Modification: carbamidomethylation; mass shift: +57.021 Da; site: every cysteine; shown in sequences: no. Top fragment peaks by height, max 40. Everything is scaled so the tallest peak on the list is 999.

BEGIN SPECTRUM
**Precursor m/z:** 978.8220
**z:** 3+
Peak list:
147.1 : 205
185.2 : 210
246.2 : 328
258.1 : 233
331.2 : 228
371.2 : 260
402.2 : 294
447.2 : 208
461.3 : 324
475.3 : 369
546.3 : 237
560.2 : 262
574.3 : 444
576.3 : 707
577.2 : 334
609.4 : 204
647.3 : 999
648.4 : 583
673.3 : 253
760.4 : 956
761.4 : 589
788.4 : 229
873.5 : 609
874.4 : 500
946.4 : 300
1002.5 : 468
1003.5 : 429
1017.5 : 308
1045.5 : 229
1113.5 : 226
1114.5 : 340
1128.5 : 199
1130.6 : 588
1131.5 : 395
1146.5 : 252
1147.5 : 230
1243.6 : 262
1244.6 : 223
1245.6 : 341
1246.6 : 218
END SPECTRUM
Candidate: LAEM(ox)LVDKETVDSDELQELLATNDVK
Confidence: 0.99
Modified residues: oxidation on M4 | Formula: C124H208N30O49S | Error: +0.5 ppm | Share of listed intensity explained: 69% | Backbone bonds with an ion: 18 of 25 | Measured neutral mass: 2933.444 Da | Order taken from the database: L1-A2, E3-M4, K8-E9, D12-E15, N23-D24
Matched peaks: 147.1 is y1 | 185.2 is b2 | 246.2 is y2 | 461.3 is b4 | 475.3 is y4 | 546.3 is a5 | 574.3 is b5 | 576.3 is y5 | 577.2 is y5 isotope | 647.3 is y6 | 673.3 is b6 | 760.4 is y7 | 761.4 is y7 isotope | 788.4 is b7 | 873.5 is y8 | 1002.5 is y9 | 1045.5 is b9 | 1113.5 is y10-NH3 | 1128.5 is b10-H2O | 1130.6 is y10 | 1146.5 is b10 | 1147.5 is b10 isotope | 1243.6 is y11 | 1244.6 is y11 isotope | 1245.6 is b11 | 1246.6 is b11 isotope

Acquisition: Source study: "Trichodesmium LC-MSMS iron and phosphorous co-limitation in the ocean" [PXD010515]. This one is from Trichodesmium erythraeum IMS101. Proteins extracted, embedded in polyacrylamide tube gel, reduced, alkylated, trypsin digested, peptides extracted; label-free LC-MS/MS on Orbitrap Fusion. Sample conditions: strain: IMS101. Peptides were generated by digestion with trypsin. The instrument used was Orbitrap Fusion. Fragment m/z values are accurate only to about 0.5.